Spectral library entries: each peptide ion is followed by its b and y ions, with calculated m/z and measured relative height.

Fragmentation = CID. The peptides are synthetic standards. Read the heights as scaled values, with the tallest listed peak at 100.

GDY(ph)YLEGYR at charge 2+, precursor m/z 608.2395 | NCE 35
```text
m=175.1190 h=5 = y1,
m=262.6268 h=1 = y4(2+),
m=338.1823 h=9 = y2,
m=395.2037 h=100 = y3,
m=416.0854 h=32 = b3,
m=522.2153 h=7 = y7(2+),
m=524.2463 h=89 = y4,
m=579.1487 h=24 = b4,
m=579.7288 h=10 = y8(2+),
m=637.3304 h=47 = y5,
m=692.2327 h=39 = b5,
m=800.3937 h=33 = y6,
m=821.2753 h=45 = b6,
m=878.2968 h=5 = b7,
m=1041.3601 h=23 = b8,
m=1043.4233 h=15 = y7
```

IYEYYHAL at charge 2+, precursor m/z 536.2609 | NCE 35
```text
m=203.1390 h=1 = y2,
m=277.1547 h=38 = b2,
m=340.1979 h=4 = y3,
m=406.1973 h=13 = b3,
m=470.7136 h=9 = b7(2+),
m=479.7189 h=5 = y7(2+),
m=503.2613 h=10 = y4,
m=569.2606 h=4 = b4,
m=666.3246 h=27 = y5,
m=732.3239 h=1 = b5,
m=795.3672 h=100 = y6,
m=869.3828 h=2 = b6,
m=940.4199 h=1 = b7,
m=958.4305 h=12 = y7
```

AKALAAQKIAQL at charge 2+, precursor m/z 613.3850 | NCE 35
```text
m=200.1394 h=15 = b2,
m=260.1605 h=8 = y2,
m=271.1765 h=7 = b3,
m=327.7003 h=4 = b7(2+),
m=331.1976 h=7 = y3,
m=384.2605 h=26 = b4,
m=444.2816 h=3 = y4,
m=448.2898 h=5 = b9(2+),
m=455.2976 h=32 = b5,
m=478.3004 h=1 = y9(2+),
m=483.8084 h=11 = b10(2+),
m=513.8190 h=12 = y10(2+),
m=526.3348 h=25 = b6,
m=547.8376 h=100 = b11(2+),
m=572.3766 h=22 = y5,
m=577.8664 h=12 = y11(2+),
m=654.3933 h=26 = b7,
m=700.4352 h=22 = y6,
m=771.4723 h=51 = y7,
m=782.4883 h=15 = b8,
m=842.5094 h=60 = y8,
m=895.5724 h=40 = b9,
m=955.5935 h=27 = y9,
m=966.6095 h=50 = b10,
m=1026.6306 h=45 = y10,
m=1094.6681 h=1 = b11
```